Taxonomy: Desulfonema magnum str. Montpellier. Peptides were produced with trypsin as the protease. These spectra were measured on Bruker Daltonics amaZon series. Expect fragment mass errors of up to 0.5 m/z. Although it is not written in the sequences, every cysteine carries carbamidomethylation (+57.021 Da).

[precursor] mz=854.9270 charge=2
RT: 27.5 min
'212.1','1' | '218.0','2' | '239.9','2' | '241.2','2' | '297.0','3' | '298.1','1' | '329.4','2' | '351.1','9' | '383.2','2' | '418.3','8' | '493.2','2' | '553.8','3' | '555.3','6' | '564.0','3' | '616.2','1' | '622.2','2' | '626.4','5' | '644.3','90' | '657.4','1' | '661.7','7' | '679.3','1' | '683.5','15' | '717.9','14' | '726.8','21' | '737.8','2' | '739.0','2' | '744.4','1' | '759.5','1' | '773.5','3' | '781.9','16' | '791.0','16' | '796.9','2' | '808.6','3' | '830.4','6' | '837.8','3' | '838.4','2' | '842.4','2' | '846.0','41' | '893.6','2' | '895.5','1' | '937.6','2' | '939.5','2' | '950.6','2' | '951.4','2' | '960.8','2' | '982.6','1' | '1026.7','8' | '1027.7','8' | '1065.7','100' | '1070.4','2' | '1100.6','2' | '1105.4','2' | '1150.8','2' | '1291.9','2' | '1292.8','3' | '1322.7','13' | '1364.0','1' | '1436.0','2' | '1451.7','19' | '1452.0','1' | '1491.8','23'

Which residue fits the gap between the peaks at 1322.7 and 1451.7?
For a gap of 129.0, the match is glutamate (E), with residue mass 129.0.

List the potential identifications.
KEEPAKPVADPEAEAK - 0.99

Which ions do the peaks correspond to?
418.3: y4, 644.3: y6, 830.4: y8, 1026.7: y10, 1322.7: y13, 1451.7: y14, 726.8: y14 2+, 791.0: y15 2+, 555.3: b5, 683.5: b6, 950.6: b9, 1065.7: b10, 1491.8: b14, 626.4: y6-H2O, 241.2: b2-NH3, 717.9: y14-H2O 2+ or y14-NH3 2+, 781.9: b15 2+ or y15-H2O 2+, 846.0: precursor-H2O 2+

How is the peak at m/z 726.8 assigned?
The ion y14 2+ accounts for m/z 726.8: the last 14 residues (EPAKPVADPEAEAK), charge 2+.

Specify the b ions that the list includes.
b5, b6, b9, b10 and b14.

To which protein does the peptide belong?
Acetyl-CoA decarbonylase/synthase complex, subunit delta (cdhD, A0A975BGJ1), residues 386 to 401.